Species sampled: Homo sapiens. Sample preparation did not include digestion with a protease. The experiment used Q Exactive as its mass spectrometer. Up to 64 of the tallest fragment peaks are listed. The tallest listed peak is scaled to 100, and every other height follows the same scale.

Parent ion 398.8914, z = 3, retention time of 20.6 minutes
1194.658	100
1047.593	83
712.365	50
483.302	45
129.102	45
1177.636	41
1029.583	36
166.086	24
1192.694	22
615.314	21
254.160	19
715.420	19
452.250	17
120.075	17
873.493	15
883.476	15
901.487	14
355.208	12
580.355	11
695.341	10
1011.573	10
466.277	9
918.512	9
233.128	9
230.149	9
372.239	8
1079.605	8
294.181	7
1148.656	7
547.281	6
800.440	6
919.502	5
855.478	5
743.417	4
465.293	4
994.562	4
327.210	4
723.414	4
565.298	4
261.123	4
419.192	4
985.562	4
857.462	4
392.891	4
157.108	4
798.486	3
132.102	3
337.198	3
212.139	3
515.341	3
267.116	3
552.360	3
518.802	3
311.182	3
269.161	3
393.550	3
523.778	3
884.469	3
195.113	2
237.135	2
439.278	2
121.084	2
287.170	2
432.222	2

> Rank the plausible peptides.
RPTKPYGTKF
ID confidence: 99%

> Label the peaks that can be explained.
166.09: y1+, 212.14: int. TK-H2O, 230.15: int. TK, 233.13: int. PY-CO, 237.14: b2-NH3+, 254.16: b2+, 261.12: int. PY, 269.16: int. GTK-H2O, 287.17: int. GTK, 294.18: y2+, 327.21: a3+, 337.20: b3-H2O+, 355.21: b3+, 392.89: precursor-H2O+++, 419.19: int. PYGT, 452.25: y4+, 465.29: b4-H2O+, 466.28: b4-NH3+, 483.30: b4+, 552.36: a5+, 580.36: b5+, 615.31: y5+, 695.34: y6-NH3+, 712.37: y6+, 715.42: a6+, 743.42: b6+, 800.44: b7+, 873.49: a8+, 883.48: b8-H2O+, 884.47: b8-NH3+, 901.49: b8+, 1011.57: b9-H2O+, 1029.58: b9+, 1194.66: precursor+

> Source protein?
RNA helicase aquarius (AQR, O60306), residues 568 to 577.

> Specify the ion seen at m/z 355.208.
Ion: b3+. m/z: 355.208. Corresponds to the first 3 residues (RPT), charge 1+.

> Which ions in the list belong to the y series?
y1, y2, y4, y5 and y6.